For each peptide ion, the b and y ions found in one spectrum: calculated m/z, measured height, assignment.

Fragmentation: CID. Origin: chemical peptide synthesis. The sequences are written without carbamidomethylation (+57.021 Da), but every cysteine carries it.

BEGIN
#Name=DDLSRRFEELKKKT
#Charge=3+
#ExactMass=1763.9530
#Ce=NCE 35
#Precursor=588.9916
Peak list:
(188.631 1) y3++, (231.061 2) b2, (248.160 8) y2, (294.143 1) b5++, (309.221 1) y5++,
(344.145 1) b3, (372.193 3) b6++, (373.742 1) y6++, (376.255 3) y3, (431.177 1) b4,
(438.263 1) y7++, (445.728 1) b7++, (504.350 1) y4, (510.249 5) b8++, (574.770 11) b9++,
(587.278 1) b5, (589.848 1) y9++, (617.434 3) y5, (631.312 3) b10++, (667.899 1) y10++,
(695.360 70) b11++, (711.415 1) y11++, (743.379 3) b6, (746.477 4) y6, (759.407 100) b12++,
(767.957 5) y12++, (823.455 12) b13++, (875.520 1) y7, (890.448 1) b7, (1019.490 1) b8,
(1022.588 1) y8, (1148.533 1) b9, (1178.689 1) y9, (1261.617 1) b10, (1389.712 1) b11
END

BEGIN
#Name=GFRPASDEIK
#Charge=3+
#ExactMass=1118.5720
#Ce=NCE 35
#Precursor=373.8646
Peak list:
(130.602 1) y2++, (147.113 2) y1, (181.103 2) b3++, (195.123 1) y3++, (205.097 12) b2,
(229.629 1) b4++, (252.637 3) y4++, (260.197 13) y2, (265.148 14) b5++, (296.153 11) y5++,
(308.664 17) b6++, (361.198 7) b3, (366.177 1) b7++, (380.198 3) y7++, (389.239 4) y3,
(430.698 10) b8++, (458.248 100) y8++, (458.251 100) b4, (487.241 2) b9++, (504.266 12) y4,
(529.288 8) b5, (531.783 4) y9++, (591.298 13) y5, (616.320 2) b6, (662.336 2) y6,
(731.347 1) b7, (759.388 1) y7, (860.390 1) b8
END

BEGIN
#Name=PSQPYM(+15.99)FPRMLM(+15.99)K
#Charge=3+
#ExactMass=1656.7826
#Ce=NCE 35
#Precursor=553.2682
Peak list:
(185.092 3) b2, (204.120 1) y3++, (294.148 2) y2, (313.151 6) b3, (396.217 3) y6++,
(407.232 1) y3, (410.203 2) b4, (469.751 3) y7++, (538.273 11) y4, (573.267 2) b5,
(624.801 5) y9++, (626.286 3) b10++, (673.327 100) y10++, (694.374 2) y5, (720.302 3) b6,
(737.356 26) y11++, (756.346 5) b12++, (780.872 32) y12++, (791.427 2) y6, (867.371 1) b7,
(938.495 1) y7, (964.423 1) b8, (1085.530 1) y8, (1120.524 1) b9, (1251.565 1) b10,
(1345.646 1) y10
END

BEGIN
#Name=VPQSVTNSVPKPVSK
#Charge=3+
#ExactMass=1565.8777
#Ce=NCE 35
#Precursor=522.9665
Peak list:
(147.113 1) y1, (197.128 7) b2, (234.145 4) y2, (325.187 5) b3, (328.211 17) y6++,
(333.213 1) y3, (377.745 4) y7++, (412.219 7) b4, (421.261 3) y8++, (430.266 17) y4,
(478.282 20) y9++, (511.287 22) b5, (528.806 4) y10++, (558.361 3) y5, (569.317 2) b11++,
(578.340 9) y11++, (612.335 11) b6, (621.856 66) y12++, (655.414 100) y6, (667.377 1) b13++,
(685.886 75) y13++, (710.893 2) b14++, (726.378 13) b7, (754.482 5) y7, (813.410 21) b8,
(841.514 1) y8, (912.479 6) b9, (955.557 1) y9, (1137.626 1) b11, (1155.673 1) y11
END

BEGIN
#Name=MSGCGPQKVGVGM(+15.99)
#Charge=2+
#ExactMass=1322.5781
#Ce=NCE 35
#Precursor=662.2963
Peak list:
(219.080 3) b2, (223.075 37) y2, (276.101 4) b3, (322.143 9) y3, (379.165 28) y4,
(416.223 6) y8++, (436.132 13) b4, (444.734 6) y9++, (473.218 4) b9++, (478.233 28) y5,
(493.153 11) b5, (524.749 28) y10++, (551.263 13) b11++, (553.260 49) y11++, (579.773 16) b12++,
(590.206 9) b6, (596.776 19) y12++, (606.328 41) y6, (718.265 17) b7, (734.387 4) y7,
(831.439 30) y8, (846.360 35) b8, (888.461 40) y9, (945.428 65) b9, (1002.450 25) b10,
(1048.491 4) y10, (1101.518 100) b11, (1105.513 5) y11, (1158.539 29) b12, (1192.545 2) y12
END

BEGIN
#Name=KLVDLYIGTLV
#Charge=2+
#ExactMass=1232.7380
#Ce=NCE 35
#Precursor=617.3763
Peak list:
(231.170 22) y2, (242.186 4) b2, (285.186 1) b5++, (332.218 2) y3, (341.255 9) b3,
(389.239 21) y4, (423.260 1) b7++, (451.771 2) b8++, (456.282 5) b4, (502.295 57) b9++,
(502.324 57) y5, (558.837 100) b10++, (569.366 59) b5, (665.387 42) y6, (732.429 33) b6,
(778.471 3) y7, (845.513 57) b7, (893.498 9) y8, (902.535 6) b8, (992.566 1) y9,
(1003.582 65) b9, (1116.666 22) b10
END

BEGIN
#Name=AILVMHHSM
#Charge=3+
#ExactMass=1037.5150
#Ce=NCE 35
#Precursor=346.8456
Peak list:
(150.058 1) y1, (185.128 14) b2, (237.090 1) y2, (256.108 1) y4++, (298.213 1) b3,
(333.194 2) b6++, (371.162 2) y6++, (374.149 1) y3, (397.281 1) b4, (401.723 1) b7++,
(427.704 100) y7++, (445.239 2) b8++, (484.246 6) y8++, (511.208 6) y4, (528.321 1) b5,
(642.249 1) y5, (665.380 1) b6, (741.317 1) y6, (802.439 1) b7
END

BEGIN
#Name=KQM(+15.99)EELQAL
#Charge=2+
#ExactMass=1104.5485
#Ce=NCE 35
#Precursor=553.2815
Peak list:
(203.139 10) y2, (257.161 1) b2, (267.123 1) b4++, (331.198 4) y3, (388.186 3) b6++,
(404.196 2) b3, (444.282 5) y4, (452.216 10) b7++, (487.734 100) b8++, (533.239 3) b4,
(573.324 2) y5, (662.281 5) b5, (702.367 2) y6, (775.365 14) b6, (849.402 1) y7,
(903.424 29) b7, (974.461 6) b8, (977.461 1) y8
END

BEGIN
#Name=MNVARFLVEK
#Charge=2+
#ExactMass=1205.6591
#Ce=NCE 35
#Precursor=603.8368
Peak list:
(246.091 13) b2, (276.155 18) y2, (286.652 1) b5++, (318.192 1) y5++, (345.159 6) b3,
(360.187 1) b6++, (375.224 15) y3, (396.242 1) y6++, (416.196 1) b4, (416.729 3) b7++,
(431.761 2) y7++, (466.263 7) b8++, (481.295 13) y8++, (488.308 5) y4, (538.317 21) y9++,
(572.297 15) b5, (635.376 7) y5, (719.366 7) b6, (791.477 33) y6, (832.450 38) b7,
(862.515 22) y7, (931.518 100) b8, (961.583 15) y8, (1060.561 76) b9, (1075.626 4) y9
END

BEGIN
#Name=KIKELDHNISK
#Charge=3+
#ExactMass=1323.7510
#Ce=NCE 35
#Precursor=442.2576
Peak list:
(147.113 12) y1, (234.145 11) y2, (242.186 7) b2, (299.669 66) y5++, (306.708 3) b5++,
(347.229 8) y3, (357.182 6) y6++, (364.221 21) b6++, (370.281 4) b3, (413.725 20) y7++,
(432.751 34) b7++, (461.272 19) y4, (478.246 5) y8++, (489.772 15) b8++, (499.324 4) b4,
(542.293 82) y9++, (546.314 27) b9++, (589.830 51) b10++, (598.331 26) y5, (598.835 100) y10++,
(612.408 6) b5, (713.358 5) y6, (727.435 15) b6, (826.442 3) y7, (955.484 5) y8
END

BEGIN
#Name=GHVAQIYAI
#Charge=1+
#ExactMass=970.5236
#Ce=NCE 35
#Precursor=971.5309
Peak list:
(294.156 2) b3, (365.193 2) b4, (366.202 1) y3, (479.286 1) y4, (493.252 11) b5,
(606.336 50) b6, (607.345 3) y5, (678.382 2) y6, (769.399 56) b7, (777.451 2) y7,
(840.436 100) b8, (914.509 1) y8
END

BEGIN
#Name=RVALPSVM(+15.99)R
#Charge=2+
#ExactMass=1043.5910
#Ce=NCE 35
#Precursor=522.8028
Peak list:
(175.119 45) y1, (256.177 7) b2, (269.179 2) b5++, (303.157 6) y5++, (322.154 1) y2,
(327.214 15) b3, (359.699 5) y6++, (395.218 2) y7++, (421.223 2) y3, (435.747 8) b8++,
(440.298 90) b4, (444.752 6) y8++, (508.255 15) y4, (537.351 8) b5, (605.308 33) y5,
(624.383 22) b6, (718.392 15) y6, (723.451 100) b7, (789.429 30) y7, (870.487 71) b8,
(888.497 84) y8
END

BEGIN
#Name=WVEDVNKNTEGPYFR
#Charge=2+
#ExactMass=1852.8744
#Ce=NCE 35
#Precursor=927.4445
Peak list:
(286.155 4) b2, (322.187 3) y2, (415.198 6) b3, (435.211 1) y7++, (485.251 5) y3,
(492.233 1) y8++, (493.241 1) b8++, (530.225 15) b4, (556.280 3) y9++, (582.303 14) y4,
(608.286 1) b10++, (613.302 6) y10++, (629.293 13) b5, (639.325 100) y5, (662.836 9) y11++,
(685.323 1) b12++, (720.349 40) y12++, (743.336 7) b6, (768.367 27) y6, (784.871 50) y13++,
(834.405 13) y14++, (840.389 2) b14++, (869.415 42) y7, (871.431 10) b7, (983.458 88) y8,
(985.474 9) b8, (1086.521 6) b9, (1111.553 39) y9, (1215.564 39) b10, (1225.596 85) y10,
(1272.585 6) b11, (1324.664 36) y11, (1369.638 1) b12, (1439.691 20) y12, (1532.702 4) b13,
(1568.734 21) y13, (1667.802 1) y14, (1679.770 9) b14
END

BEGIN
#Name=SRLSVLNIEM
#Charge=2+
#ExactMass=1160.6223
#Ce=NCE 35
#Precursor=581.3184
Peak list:
(244.140 17) b2, (272.166 1) b5++, (279.101 36) y2, (357.224 8) b3, (392.185 14) y3,
(442.272 30) b8++, (444.257 16) b4, (506.228 40) y4, (506.793 100) b9++, (543.325 43) b5,
(619.312 19) y5, (656.409 48) b6, (718.380 10) y6, (770.452 24) b7, (805.412 6) y7,
(883.536 83) b8, (918.496 23) y8, (1012.579 46) b9, (1074.598 1) y9
END